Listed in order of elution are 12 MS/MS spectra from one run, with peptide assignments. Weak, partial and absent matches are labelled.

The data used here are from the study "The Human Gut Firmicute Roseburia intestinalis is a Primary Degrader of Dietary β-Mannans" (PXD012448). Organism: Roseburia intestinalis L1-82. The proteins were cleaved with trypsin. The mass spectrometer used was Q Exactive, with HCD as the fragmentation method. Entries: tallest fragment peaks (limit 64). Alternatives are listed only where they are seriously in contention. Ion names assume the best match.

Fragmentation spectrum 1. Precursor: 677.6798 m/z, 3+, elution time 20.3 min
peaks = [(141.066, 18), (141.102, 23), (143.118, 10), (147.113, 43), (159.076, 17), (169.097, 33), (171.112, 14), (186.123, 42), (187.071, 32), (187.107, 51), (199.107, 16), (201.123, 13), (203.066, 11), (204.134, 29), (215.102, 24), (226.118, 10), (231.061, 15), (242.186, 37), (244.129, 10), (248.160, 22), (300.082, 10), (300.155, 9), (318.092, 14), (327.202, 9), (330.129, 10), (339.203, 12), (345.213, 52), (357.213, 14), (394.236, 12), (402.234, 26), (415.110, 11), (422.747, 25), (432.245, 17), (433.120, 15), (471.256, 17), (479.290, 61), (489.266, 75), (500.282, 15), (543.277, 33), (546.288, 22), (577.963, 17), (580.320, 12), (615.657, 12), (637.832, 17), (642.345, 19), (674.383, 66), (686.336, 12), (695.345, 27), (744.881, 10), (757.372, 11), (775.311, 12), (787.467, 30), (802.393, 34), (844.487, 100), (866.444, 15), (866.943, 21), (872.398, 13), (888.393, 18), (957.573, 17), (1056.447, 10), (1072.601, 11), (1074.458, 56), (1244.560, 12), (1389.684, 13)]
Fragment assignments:
147.113 y1 +K
248.160 y2 +T
345.213 y3 +P
432.245 y4 +S
489.266 y5 +G
674.383 y6 +K(cam)
787.467 y7 +L
394.236 y7++
844.487 y8 +G
422.747 y8++
957.573 y9 +L
479.290 y9++
1072.601 y10 +D
580.320 y11++ +S
637.832 y12++ +D
1389.684 y13 +D
695.345 y13++
744.881 y14++ +V
802.393 y15++ +D
866.444 y16++ +K
577.963 y16+++
615.657 y17+++ +L
187.071 b2 +AD
300.155 b3 +L
543.277 b5 +KD
642.345 b6 +V
757.372 b7 +D
872.398 b8 +D
1074.458 b10 +SD
1244.560 b12 +LG
327.202 y3-H2O
471.256 y5-H2O
686.336 y13-H2O++
1056.447 b10-H2O
159.076 a2
143.118 int. LG-CO
171.112 int. LG
187.107 int. DV-CO
199.107 int. PT
203.066 int. DS
215.102 int. DV
231.061 int. DD
242.186 int. LK
244.129 int. KD
300.082 int. DDS-H2O
318.092 int. DDS
330.129 int. DVD
357.213 int. DLK
433.120 int. DDSD
866.943 y16++ M+1
Best candidate: ADLKDVDDSDLGLK(cam)GSPTK
Posterior probability: 75%

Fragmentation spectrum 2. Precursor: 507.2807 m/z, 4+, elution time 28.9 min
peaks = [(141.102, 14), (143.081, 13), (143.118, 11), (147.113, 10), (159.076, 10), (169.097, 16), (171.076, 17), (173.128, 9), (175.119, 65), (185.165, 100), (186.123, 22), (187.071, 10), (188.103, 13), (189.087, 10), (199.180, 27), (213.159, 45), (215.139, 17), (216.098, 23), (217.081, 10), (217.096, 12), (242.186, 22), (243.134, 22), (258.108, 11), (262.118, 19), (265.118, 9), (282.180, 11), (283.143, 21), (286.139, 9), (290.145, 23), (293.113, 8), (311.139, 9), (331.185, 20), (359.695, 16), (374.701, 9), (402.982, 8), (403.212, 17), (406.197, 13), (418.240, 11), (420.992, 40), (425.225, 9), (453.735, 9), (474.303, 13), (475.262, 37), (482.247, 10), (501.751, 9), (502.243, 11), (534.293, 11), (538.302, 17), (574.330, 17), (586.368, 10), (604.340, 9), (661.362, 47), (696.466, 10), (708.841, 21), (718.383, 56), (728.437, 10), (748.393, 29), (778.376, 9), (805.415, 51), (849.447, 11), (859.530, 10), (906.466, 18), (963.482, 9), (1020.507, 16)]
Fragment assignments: no ion series assigned
Best candidate: not identified

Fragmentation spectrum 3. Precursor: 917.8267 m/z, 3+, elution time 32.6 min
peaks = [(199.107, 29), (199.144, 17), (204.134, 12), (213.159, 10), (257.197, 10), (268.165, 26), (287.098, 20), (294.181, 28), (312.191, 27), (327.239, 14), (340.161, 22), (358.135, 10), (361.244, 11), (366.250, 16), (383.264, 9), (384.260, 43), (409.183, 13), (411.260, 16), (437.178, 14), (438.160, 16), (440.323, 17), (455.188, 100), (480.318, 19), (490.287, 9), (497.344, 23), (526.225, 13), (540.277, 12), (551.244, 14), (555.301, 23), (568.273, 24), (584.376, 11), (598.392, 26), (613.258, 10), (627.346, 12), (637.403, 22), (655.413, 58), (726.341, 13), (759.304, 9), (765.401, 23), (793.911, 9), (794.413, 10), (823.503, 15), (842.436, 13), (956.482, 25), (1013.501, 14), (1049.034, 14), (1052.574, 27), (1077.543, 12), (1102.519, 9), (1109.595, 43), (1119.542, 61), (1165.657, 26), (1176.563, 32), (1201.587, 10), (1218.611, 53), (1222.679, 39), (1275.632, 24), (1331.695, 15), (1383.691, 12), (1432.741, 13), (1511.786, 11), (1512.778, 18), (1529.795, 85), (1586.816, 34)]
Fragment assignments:
361.244 y3 +TLK
490.287 y4 +E
627.346 y5 +H
842.436 y7 +TN
956.482 y8 +N
1119.542 y9 +Y
1218.611 y10 +V
1331.695 y11 +I
1432.741 y12 +T
1529.795 y13 +P
765.401 y13++
1049.034 y19++
384.260 b3 +(cam)-KVV
497.344 b4 +I
584.376 b5 +S
655.413 b6 +A
823.503 b8 +PA
1109.595 b11 +GND
555.301 b11++
1222.679 b12 +L
1102.519 y9-NH3
1201.587 y10-NH3
1511.786 y13-H2O
1512.778 y13-NH3
268.165 b2-NH3
366.250 b3-H2O
480.318 b4-NH3
637.403 b6-H2O
257.197 a2
199.107 int. PT
199.144 int. VV
213.159 int. VI
287.098 int. GND
294.181 int. LPT-H2O
312.191 int. LPT
340.161 int. PAGN
358.135 int. AGND
411.260 int. PTIV
455.188 int. PAGND
568.273 int. PAGNDL
Best candidate: (cam)-KVVISAPAGNDLPTIVYNTNHETLK
Posterior probability: 60%
Other contenders: K(cam)VVISAPAGNDLPTIVYNTNHETLK 15%
The peaks do not settle the modification site.

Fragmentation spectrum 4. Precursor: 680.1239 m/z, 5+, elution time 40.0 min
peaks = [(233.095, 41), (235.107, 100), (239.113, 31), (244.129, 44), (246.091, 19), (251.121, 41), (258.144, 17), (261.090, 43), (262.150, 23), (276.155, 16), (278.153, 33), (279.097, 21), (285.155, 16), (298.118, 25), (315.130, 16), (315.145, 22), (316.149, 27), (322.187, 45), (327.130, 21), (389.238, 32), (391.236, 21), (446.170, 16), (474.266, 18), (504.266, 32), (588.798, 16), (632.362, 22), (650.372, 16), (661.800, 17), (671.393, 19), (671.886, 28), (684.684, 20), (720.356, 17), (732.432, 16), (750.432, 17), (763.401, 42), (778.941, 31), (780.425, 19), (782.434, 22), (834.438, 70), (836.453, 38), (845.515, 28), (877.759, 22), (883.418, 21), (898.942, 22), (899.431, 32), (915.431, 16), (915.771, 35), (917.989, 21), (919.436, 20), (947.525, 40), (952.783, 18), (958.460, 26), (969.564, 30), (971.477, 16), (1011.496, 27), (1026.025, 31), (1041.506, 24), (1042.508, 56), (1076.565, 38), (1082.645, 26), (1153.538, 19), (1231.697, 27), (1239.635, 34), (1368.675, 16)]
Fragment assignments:
276.155 y2 +EK
389.238 y3 +L
504.266 y4 +D
632.362 y5 +K
763.401 y6 +M
834.438 y7 +A
947.525 y8 +I
474.266 y8++
1076.565 y9 +E
1239.635 y10 +Y
1368.675 y11 +E
720.356 y12++ +A
883.418 y15++ +PND
1011.496 y18++ +GKA
915.431 y24+++
958.460 y25+++ +E
244.129 b3 +GVS
258.144 y2-H2O
285.155 int. NAV
315.130 int. ENA
327.130 int. PND
446.170 int. MENA
915.771 y24+++ M+1
Best candidate: GVSFMENAVDWHGKAPNDAEYEIAMKDLEK isolated at M+2
Posterior probability: 90%
Other contenders: GVSFMEN(deam)AVDWHGKAPNDAEYEIAMKDLEK isolated at M+1 5%
The 1 Da shift has two readings: isotope or deamidation.
Modified residues: none; Elemental formula: C149H224N38O49S2; Cleavages seen: 16 of 29

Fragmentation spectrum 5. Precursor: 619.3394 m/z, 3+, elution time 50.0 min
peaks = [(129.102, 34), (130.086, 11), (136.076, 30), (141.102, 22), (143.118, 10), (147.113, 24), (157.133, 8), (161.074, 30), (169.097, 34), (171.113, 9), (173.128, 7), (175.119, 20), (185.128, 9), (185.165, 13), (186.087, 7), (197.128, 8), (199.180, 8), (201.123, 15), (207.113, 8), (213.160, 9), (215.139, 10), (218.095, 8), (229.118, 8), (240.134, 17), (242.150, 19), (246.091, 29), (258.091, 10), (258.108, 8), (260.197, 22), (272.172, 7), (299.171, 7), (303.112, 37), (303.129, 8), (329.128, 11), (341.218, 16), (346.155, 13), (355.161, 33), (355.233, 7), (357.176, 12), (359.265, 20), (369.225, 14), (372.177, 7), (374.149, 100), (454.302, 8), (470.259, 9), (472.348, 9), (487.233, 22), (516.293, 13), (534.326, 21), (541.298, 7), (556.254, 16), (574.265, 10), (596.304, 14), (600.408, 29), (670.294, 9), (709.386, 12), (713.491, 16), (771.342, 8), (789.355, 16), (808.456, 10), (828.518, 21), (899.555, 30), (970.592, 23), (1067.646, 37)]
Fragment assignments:
147.113 y1 +K
260.197 y2 +I
359.265 y3 +V
472.348 y4 +I
600.408 y6 +GA
713.491 y7 +L
828.518 y8 +D
899.555 y9 +A
970.592 y10 +A
1067.646 y11 +P
534.326 y11++
246.091 b2 +(cam)-MG
303.112 b3 +G
374.149 b4 +A
487.233 b5 +L
574.265 b6 +S
789.355 b8 +NT
129.102 y1-H2O
130.086 y1-NH3
556.254 b6-H2O
670.294 b7-H2O
771.342 b8-H2O
161.074 a1
218.095 a2
346.155 a4
141.102 int. PA-CO
143.118 int. LG-CO
157.133 int. AL-CO
169.097 int. PA
171.113 int. LG
173.128 int. LS-CO
185.128 int. AL
185.165 int. IV-CO
186.087 int. GGA
201.123 int. LS
213.160 int. IV
229.118 int. DL
240.134 int. PAA
242.150 int. GAL
258.108 int. AAD
299.171 int. GGAL
303.129 int. SNT
341.218 int. GAIV
355.161 int. PAAD
355.233 int. LGAI
357.176 int. ADLG
Best candidate: (cam)-MGGALSNTPAADLGAIVIK
Posterior probability: 75%

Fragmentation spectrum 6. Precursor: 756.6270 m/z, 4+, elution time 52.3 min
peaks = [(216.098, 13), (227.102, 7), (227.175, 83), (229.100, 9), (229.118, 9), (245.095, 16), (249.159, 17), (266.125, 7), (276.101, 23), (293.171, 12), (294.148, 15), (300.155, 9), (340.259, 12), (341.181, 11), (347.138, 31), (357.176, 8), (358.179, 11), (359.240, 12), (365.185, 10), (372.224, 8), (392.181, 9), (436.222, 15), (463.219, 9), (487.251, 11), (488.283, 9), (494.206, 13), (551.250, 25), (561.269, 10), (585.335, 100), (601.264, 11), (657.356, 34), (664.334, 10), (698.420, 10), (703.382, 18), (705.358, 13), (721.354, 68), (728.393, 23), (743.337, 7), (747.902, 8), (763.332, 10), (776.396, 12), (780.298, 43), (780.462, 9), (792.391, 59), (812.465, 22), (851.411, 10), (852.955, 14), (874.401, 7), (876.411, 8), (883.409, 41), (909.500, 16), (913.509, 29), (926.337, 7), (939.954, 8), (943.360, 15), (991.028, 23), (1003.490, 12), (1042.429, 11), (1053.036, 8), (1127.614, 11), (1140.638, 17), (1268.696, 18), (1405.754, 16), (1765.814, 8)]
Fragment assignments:
359.240 y3 +LAR
488.283 y4 +E
585.335 y5 +P
293.171 y5++
698.420 y6 +L
812.465 y7 +N
913.509 y8 +T
1140.638 y10 +NI
1268.696 y11 +Q
1405.754 y12 +H
703.382 y12++
852.955 y15++ +DAI
909.500 y16++ +I
991.028 y17++ +Y
276.101 b2 +M(ox)Q
347.138 b3 +A
494.206 b4 +F
780.298 b7 +GND
943.360 b8 +Y
1042.429 b9 +V
926.337 b8-NH3
300.155 int. IDA
392.181 int. YID
463.219 int. YIDA
Best candidate: M(ox)QAFGNDYVYIDAIHQNITNLPELAR isolated at M+1
Posterior probability: 99%
Modified residues: oxidation on M1; Elemental formula: C134H204N36O42S; Cleavages seen: 17 of 25

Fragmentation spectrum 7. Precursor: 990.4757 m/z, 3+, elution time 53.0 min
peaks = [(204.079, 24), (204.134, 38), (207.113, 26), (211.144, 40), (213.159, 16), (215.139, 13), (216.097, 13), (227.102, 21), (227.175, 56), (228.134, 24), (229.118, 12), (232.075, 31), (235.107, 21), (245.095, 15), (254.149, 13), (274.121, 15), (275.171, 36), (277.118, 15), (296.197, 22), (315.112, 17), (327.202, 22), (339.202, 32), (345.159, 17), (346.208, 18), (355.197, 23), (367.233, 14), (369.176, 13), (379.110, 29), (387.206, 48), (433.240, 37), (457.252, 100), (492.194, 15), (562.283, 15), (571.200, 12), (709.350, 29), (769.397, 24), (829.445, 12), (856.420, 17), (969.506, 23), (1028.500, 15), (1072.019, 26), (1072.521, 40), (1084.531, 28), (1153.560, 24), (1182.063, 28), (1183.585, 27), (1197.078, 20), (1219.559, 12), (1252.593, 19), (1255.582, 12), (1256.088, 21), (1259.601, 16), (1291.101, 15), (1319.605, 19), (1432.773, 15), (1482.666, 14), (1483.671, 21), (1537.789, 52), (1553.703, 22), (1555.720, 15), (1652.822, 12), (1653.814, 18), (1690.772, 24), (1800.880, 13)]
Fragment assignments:
204.134 y2 +GK
275.171 y3 +A
346.208 y4 +A
433.240 y5 +S
562.283 y6 +E
709.350 y7 +F
856.420 y8 +F
969.506 y9 +L
1084.531 y10 +D
1537.789 y14
769.397 y14++
1652.822 y15 +D
1028.500 y19++
1072.019 y20++ +S
1153.560 y21++ +Y
1182.063 y22++ +G
1255.582 y23++ +M(ox)
1291.101 y24++ +A
227.175 b2 +IL
387.206 b3 +C(cam)
216.097 int. SGA
345.159 int. LC(cam)A
355.197 int. PEK
379.110 int. C(cam)AM(ox)
492.194 int. LC(cam)AM(ox)
1072.521 y20++ M+1
1256.088 y23++ M+1
1653.814 y15 M+1
Best candidate: ILC(cam)AM(ox)GYSGAQFDPEKVDLFFESAAGK isolated at M+2
Posterior probability: 99%
Modified residues: carbamidomethylation on C3 and oxidation on M5; Elemental formula: C133H199N31O42S2; Cleavages seen: 18 of 26

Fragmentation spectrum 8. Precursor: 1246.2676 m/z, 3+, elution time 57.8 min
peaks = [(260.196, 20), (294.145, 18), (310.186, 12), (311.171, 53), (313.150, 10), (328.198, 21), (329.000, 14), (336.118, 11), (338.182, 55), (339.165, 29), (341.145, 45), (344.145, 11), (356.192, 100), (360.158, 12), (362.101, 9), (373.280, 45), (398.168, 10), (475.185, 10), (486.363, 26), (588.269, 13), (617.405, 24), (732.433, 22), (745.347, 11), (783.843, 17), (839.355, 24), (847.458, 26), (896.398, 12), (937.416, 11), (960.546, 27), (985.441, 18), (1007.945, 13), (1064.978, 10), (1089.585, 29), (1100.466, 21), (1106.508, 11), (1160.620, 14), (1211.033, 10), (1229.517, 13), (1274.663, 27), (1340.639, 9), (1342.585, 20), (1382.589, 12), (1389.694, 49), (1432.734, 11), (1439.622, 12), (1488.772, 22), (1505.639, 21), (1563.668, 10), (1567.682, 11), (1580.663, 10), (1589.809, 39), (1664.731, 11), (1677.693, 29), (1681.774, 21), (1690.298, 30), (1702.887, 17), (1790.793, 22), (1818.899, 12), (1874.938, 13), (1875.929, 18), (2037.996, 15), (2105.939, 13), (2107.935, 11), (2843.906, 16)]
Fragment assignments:
260.196 y2 +IK
373.280 y3 +L
486.363 y4 +I
617.405 y5 +M
732.433 y6 +D
847.458 y7 +D
960.546 y8 +L
1089.585 y9 +E
1160.620 y10 +A
1274.663 y11 +N
1389.694 y12 +D
1488.772 y13 +V
1589.809 y14 +T
1702.887 y15 +I
1874.938 y17 +GD
2037.996 y18 +Y
1690.298 y30++
356.192 b3 +QNI
338.182 b3-H2O
339.165 b3-NH3
783.843 b14-H2O++
1007.945 b18-H2O++
1064.978 b19-NH3++
328.198 a3
336.118 int. YGD
341.145 int. PNE
344.145 int. LDD
360.158 int. DMI
362.101 int. DDM
398.168 int. PNEG
475.185 int. LDDM
1875.929 y17 M+1
Best candidate: QNIPNEGTTTFHDELYGDITVDNAELDDMILIK isolated at M+2
Posterior probability: 98%
Modified residues: none; Elemental formula: C162H252N40O59S; Cleavages seen: 17 of 32

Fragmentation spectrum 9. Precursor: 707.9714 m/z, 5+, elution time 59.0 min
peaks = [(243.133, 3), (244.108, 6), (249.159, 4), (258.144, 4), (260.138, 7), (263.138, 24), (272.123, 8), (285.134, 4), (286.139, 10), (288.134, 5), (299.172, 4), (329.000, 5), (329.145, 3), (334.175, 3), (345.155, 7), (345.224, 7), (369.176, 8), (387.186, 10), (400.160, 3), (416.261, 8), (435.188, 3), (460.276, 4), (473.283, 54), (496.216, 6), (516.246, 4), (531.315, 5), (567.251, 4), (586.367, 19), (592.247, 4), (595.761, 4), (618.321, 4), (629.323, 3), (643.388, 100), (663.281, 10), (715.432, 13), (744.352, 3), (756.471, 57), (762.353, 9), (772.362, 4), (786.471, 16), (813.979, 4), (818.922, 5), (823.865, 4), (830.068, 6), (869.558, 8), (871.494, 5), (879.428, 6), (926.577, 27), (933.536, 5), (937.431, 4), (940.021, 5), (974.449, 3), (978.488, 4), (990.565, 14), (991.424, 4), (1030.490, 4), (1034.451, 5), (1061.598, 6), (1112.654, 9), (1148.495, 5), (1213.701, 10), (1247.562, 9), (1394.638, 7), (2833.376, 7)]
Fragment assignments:
345.224 y3 +IGR
416.261 y4 +A
473.283 y5 +G
586.367 y6 +L
643.388 y7 +G
756.471 y8 +I
869.558 y9 +I
926.577 y10 +G
1112.654 y11 +W
1213.701 y12 +T
940.021 y18++
263.138 b2 +YV
435.188 b4 +GD
879.428 b8-H2O
244.108 int. WG
260.138 int. TW-CO
272.123 int. VGD
285.134 int. HF
286.139 int. GDI
288.134 int. TW
299.172 int. GLGA
329.145 int. DNV
345.155 int. TWG
387.186 int. GDIT
400.160 int. HFD
Best candidate: YVGDITFTHFDNVFHDLN(deam)GKTWGIIGLGAIGR isolated at M+1
Posterior probability: 80%
Other contenders: YVGDITFTHFDNVFHDLNGKTWGIIGLGAIGR isolated at M+2 10%
The 1 Da shift has two readings: isotope or deamidation.

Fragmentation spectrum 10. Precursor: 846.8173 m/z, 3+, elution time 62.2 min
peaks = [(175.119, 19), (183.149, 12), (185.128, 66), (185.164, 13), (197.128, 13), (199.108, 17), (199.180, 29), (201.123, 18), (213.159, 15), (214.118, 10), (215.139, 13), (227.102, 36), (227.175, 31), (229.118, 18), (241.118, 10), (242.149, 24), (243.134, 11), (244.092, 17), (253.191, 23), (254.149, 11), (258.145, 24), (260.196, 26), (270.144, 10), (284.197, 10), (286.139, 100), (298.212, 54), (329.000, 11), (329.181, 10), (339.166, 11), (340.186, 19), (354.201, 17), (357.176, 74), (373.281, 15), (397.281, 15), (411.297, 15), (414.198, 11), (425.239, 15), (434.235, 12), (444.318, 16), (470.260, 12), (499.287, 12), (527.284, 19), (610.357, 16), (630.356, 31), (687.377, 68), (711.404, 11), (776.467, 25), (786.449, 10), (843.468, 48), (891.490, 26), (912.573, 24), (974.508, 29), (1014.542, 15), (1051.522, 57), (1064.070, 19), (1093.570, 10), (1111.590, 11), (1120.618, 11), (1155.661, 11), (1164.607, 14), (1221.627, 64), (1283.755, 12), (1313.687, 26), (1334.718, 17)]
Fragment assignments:
260.196 y2 +LK
373.281 y3 +L
912.573 y8
1155.661 y10 +NE
1283.755 y11 +K
1014.542 y17++
1064.070 y18++ +V
1120.618 y19++ +L
185.128 b2 +LA
298.212 b3 +I
411.297 b4 +L
Best candidate: LAILVEMENQLKNEPLTVELLK isolated at M+1
Posterior probability: 90%
Modified residues: none; Elemental formula: C114H197N27O35S; Cleavages seen: 9 of 21

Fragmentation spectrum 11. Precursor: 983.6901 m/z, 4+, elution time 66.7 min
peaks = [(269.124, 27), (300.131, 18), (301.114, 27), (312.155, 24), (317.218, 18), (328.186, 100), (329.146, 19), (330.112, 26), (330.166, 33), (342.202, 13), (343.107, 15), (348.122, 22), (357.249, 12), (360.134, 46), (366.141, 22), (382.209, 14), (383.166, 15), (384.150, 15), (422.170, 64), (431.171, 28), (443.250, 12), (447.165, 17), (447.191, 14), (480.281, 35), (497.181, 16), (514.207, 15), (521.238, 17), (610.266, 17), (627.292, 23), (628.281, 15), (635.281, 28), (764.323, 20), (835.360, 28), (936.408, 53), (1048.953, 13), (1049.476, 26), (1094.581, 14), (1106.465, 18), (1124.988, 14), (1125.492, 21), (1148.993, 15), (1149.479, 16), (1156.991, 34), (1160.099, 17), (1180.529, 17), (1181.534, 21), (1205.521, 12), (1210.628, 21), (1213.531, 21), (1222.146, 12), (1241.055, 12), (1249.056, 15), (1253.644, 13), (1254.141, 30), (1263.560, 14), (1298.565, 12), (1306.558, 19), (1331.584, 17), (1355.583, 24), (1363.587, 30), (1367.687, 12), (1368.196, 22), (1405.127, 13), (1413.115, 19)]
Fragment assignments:
422.170 y3 +C(cam)DK
521.238 y4 +V
635.281 y5 +N
764.323 y6 +E
835.360 y7 +A
936.408 y8 +T
1180.529 y10 +MI
1048.953 y17++
1106.465 y18++ +D
1156.991 y19++ +T
1213.531 y20++ +L
1249.056 y21++ +A
1306.558 y22++ +D
1363.587 y23++ +N
1413.115 y24++ +V
360.134 b3 +MNN
431.171 b4 +A
1124.988 y19-CH4SO++
1181.534 y20-CH4SO++
1331.584 y23-CH4SO++
343.107 b3-NH3
514.207 b5-H2O
627.292 b6-H2O
628.281 b6-NH3
300.131 int. NNA
301.114 int. NDA
312.155 int. IDT-H2O
329.146 int. VND
330.112 int. DTM-H2O
330.166 int. IDT
342.202 int. IID
348.122 int. DTM
443.250 int. TIID
447.191 int. DTMV
1125.492 y19-CH4SO++ M+1
Best candidate: MNNATIIDTMVNDALTDAFNHYHM(ox)MITAENVC(cam)DK isolated at M+2
Posterior probability: 80%
Other contenders: MNNATIIDTM(ox)VNDALTDAFNHYHMMITAENVC(cam)DK isolated at M+2 10%; MNNATIIDTMVNDALTDAFNHYHMM(ox)ITAENVC(cam)DK isolated at M+2 5%
The peaks do not settle the modification site.

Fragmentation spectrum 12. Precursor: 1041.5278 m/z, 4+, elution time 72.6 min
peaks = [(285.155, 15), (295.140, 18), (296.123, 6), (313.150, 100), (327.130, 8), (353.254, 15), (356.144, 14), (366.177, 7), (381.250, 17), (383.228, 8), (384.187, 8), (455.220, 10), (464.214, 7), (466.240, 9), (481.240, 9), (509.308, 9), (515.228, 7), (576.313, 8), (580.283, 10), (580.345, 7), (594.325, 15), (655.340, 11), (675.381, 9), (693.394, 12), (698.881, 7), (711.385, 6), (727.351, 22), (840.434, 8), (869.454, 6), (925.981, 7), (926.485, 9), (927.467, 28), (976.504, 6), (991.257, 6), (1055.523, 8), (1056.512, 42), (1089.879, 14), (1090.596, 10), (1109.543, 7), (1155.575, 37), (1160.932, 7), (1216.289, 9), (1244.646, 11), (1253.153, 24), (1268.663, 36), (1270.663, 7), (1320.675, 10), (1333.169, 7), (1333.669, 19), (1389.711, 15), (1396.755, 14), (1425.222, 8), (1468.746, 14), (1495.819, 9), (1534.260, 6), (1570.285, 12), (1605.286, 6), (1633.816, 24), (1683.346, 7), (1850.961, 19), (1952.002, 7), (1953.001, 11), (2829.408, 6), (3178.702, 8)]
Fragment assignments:
466.240 y4
580.283 y5 +N
727.351 y6 +F
840.434 y7 +L
927.467 y8 +S
1056.512 y9 +E
1155.575 y10 +V
1268.663 y11 +L
1396.755 y12 +K
698.881 y12++
1495.819 y13 +V
1850.961 y16 +PEE
925.981 y16++
1952.002 y17 +T
976.504 y17++
1253.153 y22++
1333.169 y23++ +C(cam)
1389.711 y24++ +L
1425.222 y25++ +A
1468.746 y26++ +S
1534.260 y27++ +M
1605.286 y29++ +AA
1633.816 y30++ +G
1683.346 y31++ +V
1216.289 y34+++ +PAL
515.228 b5
1244.646 y22-NH3++
295.140 int. PNT-H2O
313.150 int. PNT
327.130 int. PND
356.144 int. PEE
381.250 int. PALV
383.228 int. TPAL
384.187 int. NTPA
481.240 int. PNTPA
509.308 int. PALVGA
594.325 int. PNTPAL
655.340 int. PNDKVT
926.485 y16++ M+1
1333.669 y23++ M+1
1953.001 y17 M+1
Best candidate: AMPNTPALVGAAMSALC(cam)PNDKVTPEEVKLVESLFNSFGR isolated at M+2
Posterior probability: 95%
Modified residues: carbamidomethylation on C17; Elemental formula: C182H294N48O57S3; Cleavages seen: 22 of 38